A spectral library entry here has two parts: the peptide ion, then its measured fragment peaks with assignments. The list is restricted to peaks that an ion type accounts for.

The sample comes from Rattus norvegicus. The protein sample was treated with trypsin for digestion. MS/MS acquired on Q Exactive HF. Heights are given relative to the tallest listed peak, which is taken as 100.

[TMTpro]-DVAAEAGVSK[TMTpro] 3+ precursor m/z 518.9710
157.097 3 int GV
183.076 3 int AE-H2O
187.108 2 int VS
201.087 13 int AE
272.124 2 int AAE
305.214 6 cleaved tag
420.241 15 b1+
451.320 27 y1+
491.315 3 a2+
538.352 100 y2+
562.352 3 a3+
590.347 71 b3+
633.389 4 a4+
637.420 9 y3+
661.384 84 b4+
694.442 21 y4+
762.432 5 a5+
765.479 6 y5+
790.426 59 b5+
861.463 15 b6+
900.474 2 b7-H2O+
918.484 36 b7+
Certainty: firm

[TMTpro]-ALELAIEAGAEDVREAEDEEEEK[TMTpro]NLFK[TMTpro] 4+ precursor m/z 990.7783
376.251 17 b1+
451.320 31 y1+
598.388 20 y2+
618.379 17 b3+
731.463 18 b4+
802.499 31 b5+
825.515 12 y4+
1044.627 17 b7+
1487.795 23 b12+
1773.988 22 y9+
2187.112 43 b18+
2473.307 100 y15+
2574.238 12 b21+
2703.281 12 b22+
2845.433 17 y19+
2916.474 31 y20+
Certainty: firm

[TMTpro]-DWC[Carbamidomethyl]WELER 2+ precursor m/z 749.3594
159.092 43 W immonium
175.119 49 y1+
305.214 23 cleaved tag
417.246 19 y3+
420.241 22 b1+
766.351 26 b3+
952.425 11 b4+
1078.477 100 y7+
1081.473 18 b5+
Certainty: firm

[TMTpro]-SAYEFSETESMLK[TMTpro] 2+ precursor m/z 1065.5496
305.214 30 cleaved tag
392.246 44 b1+
451.319 95 y1+
463.283 41 b2+
564.403 48 y2+
598.352 17 a3+
626.347 48 b3+
695.444 31 y3+
727.394 16 a4+
755.389 100 b4+
782.476 60 y4+
874.462 15 a5+
902.457 56 b5+
911.518 26 y5+
989.489 32 b6+
1012.566 44 y6+
1100.521 13 b7-H2O+
1118.532 51 b7+
1141.609 20 y7+
1219.580 34 b8+
1228.641 44 y8+
1330.610 13 b9-H2O+
1348.622 47 b9+
1375.709 34 y9+
1417.644 19 b10-H2O+
1435.654 41 b10+
1504.755 18 y10+
1548.684 22 b11-H2O+
1566.694 25 b11+
1679.779 27 b12+
Certainty: firm

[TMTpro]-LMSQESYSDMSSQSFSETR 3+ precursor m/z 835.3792
136.076 100 Y immonium
175.119 14 y1+
216.098 11 int SQ
219.080 6 int MS
223.108 16 int SY-CO
251.103 9 int SY
276.166 27 y2+
405.209 7 y3+
418.298 39 b1+
492.241 23 y4+
549.339 64 b2+
618.360 18 b3-H2O+
636.371 42 b3+
639.310 23 y5+
726.342 53 y6+
736.435 8 a4+
746.419 19 b4-H2O+
764.429 56 b4+
837.373 9 y7-NH3+
854.400 27 y7+
865.477 8 a5+
893.471 67 b5+
941.432 60 y8+
952.509 6 a6+
962.492 77 b6-H2O+
980.504 60 b6+
1010.453 8 y9-H2O+
1028.464 93 y9+
1125.556 14 b7-H2O+
1143.568 9 b7+
1159.504 38 y10+
1230.599 8 b8+
1274.532 32 y11+
1345.627 20 b9+
1361.564 49 y12+
1524.627 10 y13+
1611.660 7 y14+
Certainty: firm